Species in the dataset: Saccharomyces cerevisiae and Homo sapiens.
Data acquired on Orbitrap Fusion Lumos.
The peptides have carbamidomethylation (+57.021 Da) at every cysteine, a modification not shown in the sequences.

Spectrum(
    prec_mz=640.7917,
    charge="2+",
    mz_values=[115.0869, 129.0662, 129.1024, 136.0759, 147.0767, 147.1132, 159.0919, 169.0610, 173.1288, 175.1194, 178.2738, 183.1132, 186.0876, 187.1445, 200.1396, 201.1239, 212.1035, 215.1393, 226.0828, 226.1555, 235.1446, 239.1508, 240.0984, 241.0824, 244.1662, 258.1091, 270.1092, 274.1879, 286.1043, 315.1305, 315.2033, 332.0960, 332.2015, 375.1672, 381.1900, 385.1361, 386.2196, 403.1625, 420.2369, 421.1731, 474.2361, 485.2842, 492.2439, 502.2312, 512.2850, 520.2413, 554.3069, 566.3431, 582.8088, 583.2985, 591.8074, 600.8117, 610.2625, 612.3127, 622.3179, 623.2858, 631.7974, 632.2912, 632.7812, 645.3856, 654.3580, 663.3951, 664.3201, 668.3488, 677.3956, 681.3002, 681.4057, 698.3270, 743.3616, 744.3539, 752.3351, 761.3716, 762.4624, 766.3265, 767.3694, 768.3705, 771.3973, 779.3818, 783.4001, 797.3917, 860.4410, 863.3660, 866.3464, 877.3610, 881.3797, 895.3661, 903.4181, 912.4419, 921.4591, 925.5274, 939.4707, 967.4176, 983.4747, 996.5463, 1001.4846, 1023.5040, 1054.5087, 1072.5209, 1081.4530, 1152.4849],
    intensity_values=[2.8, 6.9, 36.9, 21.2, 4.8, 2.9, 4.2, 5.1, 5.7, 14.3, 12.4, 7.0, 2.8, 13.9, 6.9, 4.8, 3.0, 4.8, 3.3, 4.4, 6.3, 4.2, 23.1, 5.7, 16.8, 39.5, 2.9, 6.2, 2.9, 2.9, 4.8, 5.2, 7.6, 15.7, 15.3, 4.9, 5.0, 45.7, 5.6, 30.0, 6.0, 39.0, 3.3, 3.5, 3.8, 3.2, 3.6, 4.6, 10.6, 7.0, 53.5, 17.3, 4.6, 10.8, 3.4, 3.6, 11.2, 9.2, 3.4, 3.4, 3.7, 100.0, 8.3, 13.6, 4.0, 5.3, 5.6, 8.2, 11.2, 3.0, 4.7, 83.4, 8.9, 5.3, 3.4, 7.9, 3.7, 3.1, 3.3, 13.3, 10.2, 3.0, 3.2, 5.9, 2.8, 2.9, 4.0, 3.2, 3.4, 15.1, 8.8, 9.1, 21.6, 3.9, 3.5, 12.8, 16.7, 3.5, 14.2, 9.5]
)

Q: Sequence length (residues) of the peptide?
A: Peptide length = 10 residues.

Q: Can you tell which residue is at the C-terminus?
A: Arginine, written R.

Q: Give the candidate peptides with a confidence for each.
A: KAWENS(+79.97)PNVR
ID confidence: 99%

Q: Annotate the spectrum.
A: {"Imm-W": 159.0919, "y1": 175.1194, "b2-NH3": 183.1132, "b2": 200.1396, "y2": 274.1879, "b3": 386.2196, "y4": 485.2842, "y8-H3PO4^2+": 492.2439, "y5-H3PO4": 554.3069, "p-H3PO4^2+": 591.8074, "y6-H3PO4": 668.3488, "b6-H3PO4": 698.3270, "y6": 766.3265, "y7-H3PO4": 797.3917, "y7-H2O": 877.3610, "y7": 895.3661, "y8-H3PO4": 983.4747, "y9-H3PO4": 1054.5087, "y8": 1081.4530, "y9": 1152.4849}

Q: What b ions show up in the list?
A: b2 and b3.

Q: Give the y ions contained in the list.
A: y1, y2, y4, y6, y7, y8 and y9.

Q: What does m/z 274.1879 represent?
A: m/z 274.1879 corresponds to y2, i.e. the last 2 residues (VR), charge 1+.